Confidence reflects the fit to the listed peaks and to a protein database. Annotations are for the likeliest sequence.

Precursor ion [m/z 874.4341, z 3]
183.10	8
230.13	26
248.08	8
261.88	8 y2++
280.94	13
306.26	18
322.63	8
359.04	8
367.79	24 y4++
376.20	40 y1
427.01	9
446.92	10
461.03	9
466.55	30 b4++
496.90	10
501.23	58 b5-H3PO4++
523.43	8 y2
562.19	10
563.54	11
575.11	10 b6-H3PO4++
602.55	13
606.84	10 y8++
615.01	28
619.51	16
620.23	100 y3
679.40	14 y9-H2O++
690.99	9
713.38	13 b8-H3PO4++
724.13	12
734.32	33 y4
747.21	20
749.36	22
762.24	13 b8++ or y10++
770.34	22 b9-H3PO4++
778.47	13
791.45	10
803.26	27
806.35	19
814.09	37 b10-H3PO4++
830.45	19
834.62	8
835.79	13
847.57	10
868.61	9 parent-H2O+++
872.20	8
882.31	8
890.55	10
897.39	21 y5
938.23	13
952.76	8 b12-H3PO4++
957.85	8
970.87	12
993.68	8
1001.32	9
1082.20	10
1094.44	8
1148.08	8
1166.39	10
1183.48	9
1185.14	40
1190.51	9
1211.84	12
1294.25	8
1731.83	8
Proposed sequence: [+229.1629]-K[+229.1629]TEDS[+79.9663]FYNNSYNPFK[+229.1629]
Certainty: 98%
PTMs: a TMT 6/10/11-plex tag on the N-terminus, a TMT 6/10/11-plex tag on K1, phosphorylation on S5 and a TMT 6/10/11-plex tag on K15
Elemental formula: C108[13C]12H177N23[15N]3O37P
Precursor mass error: -0.6 ppm
Intensity explained: 44%
Bond coverage: 7 of 14
Residues whose order the peaks leave open: K1-D4, S5-Y7, N8-S10

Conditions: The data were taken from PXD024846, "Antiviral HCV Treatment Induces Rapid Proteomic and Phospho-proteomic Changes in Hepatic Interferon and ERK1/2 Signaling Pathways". The sample under study is from Homo sapiens. Data were collected on Orbitrap Fusion. Fragments were measured at unit resolution, so match them within 0.5 m/z.